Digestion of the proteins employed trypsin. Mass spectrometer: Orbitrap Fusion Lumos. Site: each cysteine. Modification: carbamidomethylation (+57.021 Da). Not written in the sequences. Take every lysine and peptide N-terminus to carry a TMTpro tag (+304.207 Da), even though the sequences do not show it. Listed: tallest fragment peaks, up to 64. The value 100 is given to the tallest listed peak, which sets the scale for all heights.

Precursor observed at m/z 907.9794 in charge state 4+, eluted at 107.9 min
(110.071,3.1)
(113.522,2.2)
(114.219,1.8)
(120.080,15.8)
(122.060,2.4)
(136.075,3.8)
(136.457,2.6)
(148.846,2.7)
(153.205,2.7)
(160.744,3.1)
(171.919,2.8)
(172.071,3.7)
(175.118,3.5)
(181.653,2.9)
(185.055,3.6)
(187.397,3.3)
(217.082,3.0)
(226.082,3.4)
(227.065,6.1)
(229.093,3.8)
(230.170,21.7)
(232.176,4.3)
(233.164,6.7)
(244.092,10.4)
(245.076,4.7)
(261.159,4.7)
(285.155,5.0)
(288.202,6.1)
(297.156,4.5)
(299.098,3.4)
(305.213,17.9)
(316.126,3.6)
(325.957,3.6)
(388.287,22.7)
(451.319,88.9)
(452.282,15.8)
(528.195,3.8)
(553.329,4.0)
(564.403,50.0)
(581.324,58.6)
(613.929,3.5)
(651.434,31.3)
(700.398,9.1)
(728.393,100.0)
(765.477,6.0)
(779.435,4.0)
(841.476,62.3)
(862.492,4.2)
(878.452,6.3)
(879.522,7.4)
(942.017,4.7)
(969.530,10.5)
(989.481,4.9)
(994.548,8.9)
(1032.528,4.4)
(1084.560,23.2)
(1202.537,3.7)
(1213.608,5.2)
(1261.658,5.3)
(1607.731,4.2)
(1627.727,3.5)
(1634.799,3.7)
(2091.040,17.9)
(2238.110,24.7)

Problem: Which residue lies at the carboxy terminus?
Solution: Lysine (K).

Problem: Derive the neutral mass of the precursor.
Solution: 3627.888 Da [(m/z − 1.00728) × 4].

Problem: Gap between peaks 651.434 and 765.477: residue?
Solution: The interval measures 114.043 and matches asparagine (N), residue mass 114.043.

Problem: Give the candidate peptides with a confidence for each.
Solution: FEFIQDESGGDKEFLGNLDNNSLK 0.99

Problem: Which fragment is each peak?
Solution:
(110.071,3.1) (unassigned)
(113.522,2.2) (unassigned)
(114.219,1.8) (unassigned)
(120.080,15.8) (immonium F)
(122.060,2.4) (unassigned)
(136.075,3.8) (unassigned)
(136.457,2.6) (unassigned)
(148.846,2.7) (unassigned)
(153.205,2.7) (unassigned)
(160.744,3.1) (unassigned)
(171.919,2.8) (unassigned)
(172.071,3.7) (int GN)
(175.118,3.5) (unassigned)
(181.653,2.9) (unassigned)
(185.055,3.6) (unassigned)
(187.397,3.3) (unassigned)
(217.082,3.0) (int ES)
(226.082,3.4) (unassigned)
(227.065,6.1) (int DE-H2O)
(229.093,3.8) (int NN)
(230.170,21.7) (unassigned)
(232.176,4.3) (unassigned)
(233.164,6.7) (int FI-CO)
(244.092,10.4) (int QD)
(245.076,4.7) (int DE)
(261.159,4.7) (int FI)
(285.155,5.0) (int LGN)
(288.202,6.1) (unassigned)
(297.156,4.5) (unassigned)
(299.098,3.4) (unassigned)
(305.213,17.9) (tag ion)
(316.126,3.6) (int NNS)
(325.957,3.6) (unassigned)
(388.287,22.7) (unassigned)
(451.319,88.9) (y(1)+)
(452.282,15.8) (b(1)+)
(528.195,3.8) (unassigned)
(553.329,4.0) (a(2)+)
(564.403,50.0) (y(2)+)
(581.324,58.6) (b(2)+)
(613.929,3.5) (unassigned)
(651.434,31.3) (y(3)+)
(700.398,9.1) (a(3)+)
(728.393,100.0) (b(3)+)
(765.477,6.0) (y(4)+)
(779.435,4.0) (unassigned)
(841.476,62.3) (b(4)+)
(862.492,4.2) (y(5)-NH3+)
(878.452,6.3) (unassigned)
(879.522,7.4) (y(5)+)
(942.017,4.7) (unassigned)
(969.530,10.5) (b(5)+)
(989.481,4.9) (unassigned)
(994.548,8.9) (y(6)+)
(1032.528,4.4) (unassigned)
(1084.560,23.2) (b(6)+)
(1202.537,3.7) (unassigned)
(1213.608,5.2) (b(7)+)
(1261.658,5.3) (unassigned)
(1607.731,4.2) (unassigned)
(1627.727,3.5) (unassigned)
(1634.799,3.7) (unassigned)
(2091.040,17.9) (b(13)+)
(2238.110,24.7) (b(14)+)

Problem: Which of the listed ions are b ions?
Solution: b1, b2, b3, b4, b5, b6, b7, b13 and b14.

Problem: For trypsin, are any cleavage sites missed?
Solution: Yes: after K12 (1 in all).

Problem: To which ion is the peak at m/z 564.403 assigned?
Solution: m/z 564.403 is identified as y(2)+, representing the last 2 residues (LK), charge 1+.

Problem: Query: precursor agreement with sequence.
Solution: Calc. m/z 907.9792, error +0.2 ppm.